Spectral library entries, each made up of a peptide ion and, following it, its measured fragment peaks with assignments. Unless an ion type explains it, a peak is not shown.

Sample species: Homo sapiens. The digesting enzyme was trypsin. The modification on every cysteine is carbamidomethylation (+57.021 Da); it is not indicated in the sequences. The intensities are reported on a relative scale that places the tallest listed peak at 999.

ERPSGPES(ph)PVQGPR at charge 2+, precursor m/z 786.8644
269.127	19	b2-17
286.156	14	b2
329.197	21	y3
470.233	17	b4
500.199	30	b9-18(2+)
509.242	19	b5-18
651.277	22	b12(2+)
653.372	65	y6
722.340	46	y13(2+)
737.873	474	parent-98(2+)
753.347	30	b7
777.859	999	parent-18(2+)
820.373	22	y7
1028.440	15	y9-18
1226.510	15	b11-18
1287.584	23	y12
Confidence: confident, 99%